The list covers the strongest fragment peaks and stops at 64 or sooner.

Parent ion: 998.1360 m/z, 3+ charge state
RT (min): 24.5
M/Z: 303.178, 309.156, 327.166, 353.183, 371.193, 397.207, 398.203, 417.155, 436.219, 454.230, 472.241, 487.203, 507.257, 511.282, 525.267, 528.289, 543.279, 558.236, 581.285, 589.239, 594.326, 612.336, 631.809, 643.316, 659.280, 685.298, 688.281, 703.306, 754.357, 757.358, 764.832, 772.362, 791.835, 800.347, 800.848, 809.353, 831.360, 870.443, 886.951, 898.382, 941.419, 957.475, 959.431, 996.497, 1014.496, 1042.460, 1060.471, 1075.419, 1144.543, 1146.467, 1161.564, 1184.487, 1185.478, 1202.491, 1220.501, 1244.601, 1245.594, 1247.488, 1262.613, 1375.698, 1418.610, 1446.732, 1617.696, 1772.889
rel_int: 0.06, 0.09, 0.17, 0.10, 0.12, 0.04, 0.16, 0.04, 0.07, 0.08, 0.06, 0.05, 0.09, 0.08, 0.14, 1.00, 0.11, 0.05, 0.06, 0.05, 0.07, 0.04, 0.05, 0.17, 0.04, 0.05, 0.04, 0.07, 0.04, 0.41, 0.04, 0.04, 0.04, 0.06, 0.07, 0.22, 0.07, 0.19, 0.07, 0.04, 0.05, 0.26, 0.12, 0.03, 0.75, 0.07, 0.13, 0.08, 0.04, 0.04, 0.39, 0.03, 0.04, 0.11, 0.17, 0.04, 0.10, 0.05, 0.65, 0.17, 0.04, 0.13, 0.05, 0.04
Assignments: y2 +QR = 303.178, y4 +PQ = 528.289, y5 +D = 643.316, y6 +N = 757.358, y7 +L = 870.443, y8 +S = 957.475, y9 +G = 1014.496, y10 +F = 1161.564, y10 2+ = 581.285, y11 +T = 1262.613, y11 2+ = 631.809, y12 +I = 1375.698, y13 +A = 1446.732, y16 +PTQ = 1772.889, y16 2+ = 886.951, b3 +ELQ = 371.193, b4 +T = 472.241, b5 +A = 543.279, b6 +C(cam) = 703.306, b7 +Q = 831.360, b8 +Q = 959.431, b9 +T = 1060.471, b10 +C(cam) = 1220.501, b12 +PT = 1418.610, b14 +QA = 1617.696, y10-NH3 = 1144.543, y11-H2O = 1244.601, y11-NH3 = 1245.594, b3-H2O = 353.183, b4-H2O = 454.230, b5-H2O = 525.267, b6-H2O = 685.298, b8-H2O = 941.419, b9-H2O = 1042.460, b10-H2O = 1202.491, internal PTQ-H2O = 309.156, internal PTQ = 327.166, internal PTQA = 398.203, internal C(cam)QQ = 417.155, internal PTQAIT = 612.336
Plausible peptides:
#1 ELQTAC(cam)QQTC(cam)PTQAITFGSLNDPQQR (prob. 99%)
Mass error: +1.6 ppm
Explained intensity: 83%
Backbone bonds with an ion: 20 of 25
Neutral mass: 2991.386 Da

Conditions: The biological source of the sample is Myxococcus xanthus. Conditions of this sample: material: cells; treatment: biotin 100 µM and cephalexin 35 µg/ml; time: 4 h; medium: 1% CTT liquid medium; extract: streptavidin enrichment of biotinylated proteins, on-bead tryptic digest. Protease: trypsin. Tandem mass spectra were obtained on Orbitrap Exploris 480 by means of HCD fragmentation.